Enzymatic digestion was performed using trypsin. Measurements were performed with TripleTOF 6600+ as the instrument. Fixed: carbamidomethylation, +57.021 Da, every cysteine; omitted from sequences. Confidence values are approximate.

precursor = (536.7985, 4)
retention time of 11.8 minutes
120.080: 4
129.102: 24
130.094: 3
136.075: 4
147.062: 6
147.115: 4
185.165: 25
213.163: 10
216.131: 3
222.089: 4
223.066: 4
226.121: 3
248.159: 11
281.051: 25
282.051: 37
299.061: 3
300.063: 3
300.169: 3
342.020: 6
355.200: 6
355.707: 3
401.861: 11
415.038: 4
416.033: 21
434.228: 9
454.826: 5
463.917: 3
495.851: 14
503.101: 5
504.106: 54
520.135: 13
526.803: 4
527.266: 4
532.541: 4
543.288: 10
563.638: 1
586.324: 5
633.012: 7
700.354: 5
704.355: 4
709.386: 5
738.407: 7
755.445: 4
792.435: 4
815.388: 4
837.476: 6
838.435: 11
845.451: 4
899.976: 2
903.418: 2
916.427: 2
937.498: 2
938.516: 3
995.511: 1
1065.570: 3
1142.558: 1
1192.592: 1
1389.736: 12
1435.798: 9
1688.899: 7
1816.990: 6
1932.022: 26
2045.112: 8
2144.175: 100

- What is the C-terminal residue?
  Residue: lysine (K).

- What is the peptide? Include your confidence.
  VIDKNGKPNIQVEFKGETK (prob. 0.99)

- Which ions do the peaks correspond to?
  2144.175 is parent; 1932.022 is y17; 185.165 is a2; 129.102 is y1-H2O; 1389.736 is y12; 248.159 is y2; 838.435 is y7; 213.163 is b2; 434.228 is y4; 1435.798 is b13; 2045.112 is y18; 1688.899 is y15; 738.407 is b7-NH3; 633.012 is b17^3; 355.200 is y6^2; 1816.990 is y16; 709.386 is y6; 755.445 is b7; 120.080 is F immonium; 147.115 is y1; 532.541 is parent-NH3^4; 1065.570 is y9; 300.169 is internal KNG; 463.917 is y12^3; 937.498 is y8; 563.638 is y15^3

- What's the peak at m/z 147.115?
  The ion y1 accounts for m/z 147.115: the last residue (K), charge 1+.

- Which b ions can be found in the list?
  b2, b7, b13 and b17.